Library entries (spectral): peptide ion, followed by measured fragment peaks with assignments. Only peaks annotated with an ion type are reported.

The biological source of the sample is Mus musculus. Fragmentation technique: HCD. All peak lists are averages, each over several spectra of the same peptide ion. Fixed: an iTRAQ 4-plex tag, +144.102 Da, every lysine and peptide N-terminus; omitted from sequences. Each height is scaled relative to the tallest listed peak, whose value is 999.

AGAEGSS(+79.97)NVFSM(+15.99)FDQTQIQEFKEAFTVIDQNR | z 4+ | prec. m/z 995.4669
mz[120.08]=999 (imm(F))
mz[145.11]=111 (intact tag)
mz[175.12]=148 (y1+)
mz[230.11]=121 (QT internal)
mz[235.07]=207 (SM(+15.99) internal)
mz[344.21]=138 (b3+)
mz[364.13]=83 (FSM(+15.99)-H2O internal)
mz[382.14]=116 (FSM(+15.99) internal)
mz[410.14]=85 (M(+15.99)FD internal)
mz[417.22]=608 (y3+)
mz[473.25]=232 (b4+)
mz[497.17]=99 (SM(+15.99)FD internal)
mz[530.27]=371 (b5+)
mz[532.25]=311 (y4+)
mz[617.30]=144 (b6+)
mz[645.33]=512 (y5+)
mz[686.33]=110 (b7-H3PO4+)
mz[732.90]=132 (y11++)
mz[744.40]=242 (y6+)
mz[800.37]=412 (b8-H3PO4+)
mz[806.43]=221 (y12++)
mz[845.45]=362 (y7+)
mz[870.95]=140 (y13++)
mz[871.45]=181 (y13++ isotope)
mz[899.44]=336 (b9-H3PO4+)
mz[926.48]=202 (y14-NH3++)
mz[934.99]=256 (y14++)
mz[991.53]=329 (y15++)
mz[992.52]=487 (y8+)
mz[997.41]=352 (b9+)
mz[1046.51]=200 (b10-H3PO4+)
mz[1047.05]=116 (y16-NH3++)
mz[1047.54]=231 (y16-NH3++ isotope)
mz[1055.56]=225 (y16++)
mz[1063.56]=225 (y9+)
mz[1064.55]=88 (y9+ isotope)
mz[1106.09]=334 (y17++)
mz[1144.48]=143 (b10+)
mz[1161.60]=243 (y18-NH3++)
mz[1170.12]=191 (y18++)
mz[1170.60]=192 (y18++ isotope)
mz[1192.61]=197 (y10+)
mz[1219.11]=84 (y19-NH3++)
mz[1227.64]=228 (y19++)
mz[1301.17]=125 (y20++)
Confidence: highly likely

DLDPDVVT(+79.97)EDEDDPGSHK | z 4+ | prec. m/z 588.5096
mz[102.06]=67 (imm(E))
mz[110.07]=40 (imm(H))
mz[145.11]=53 (intact tag)
mz[155.08]=49 (PG internal)
mz[185.09]=50 (DP-CO internal)
mz[213.09]=150 (DP internal)
mz[214.64]=85 (y2++)
mz[217.08]=59 (ED-CO internal)
mz[227.07]=37 (ED-H2O internal)
mz[242.11]=34 (PGS internal)
mz[245.08]=96 (ED internal)
mz[249.15]=50 (y3-H2O++)
mz[258.16]=82 (y3++)
mz[260.14]=97 (b1+)
mz[286.67]=109 (y4++)
mz[291.22]=278 (y1+)
mz[312.16]=34 (PDV internal)
mz[326.19]=124 (y5-H2O++)
mz[328.11]=130 (DPD internal)
mz[335.19]=999 (y5++)
mz[342.09]=33 (DED-H2O internal)
mz[360.10]=48 (DED internal)
mz[373.22]=67 (b2+)
mz[379.17]=25 (PGSH internal)
mz[392.71]=47 (y6++)
mz[427.18]=36 (DPDV internal)
mz[428.28]=169 (y2+)
mz[450.22]=35 (y7++)
mz[475.13]=31 (DEDD internal)
mz[488.25]=922 (b3+)
mz[514.74]=42 (y8++)
mz[515.31]=93 (y3+)
mz[572.26]=70 (y9++)
mz[572.33]=123 (y4+)
mz[636.78]=29 (y10++)
mz[651.37]=27 (y5-H2O+)
mz[669.38]=454 (y5+)
mz[678.30]=90 (y11-H3PO4++)
mz[700.33]=647 (b5+)
mz[771.41]=36 (a6+)
mz[799.40]=264 (b6+)
mz[898.46]=26 (b7+)
mz[899.44]=32 (y7+)
Confidence: almost certain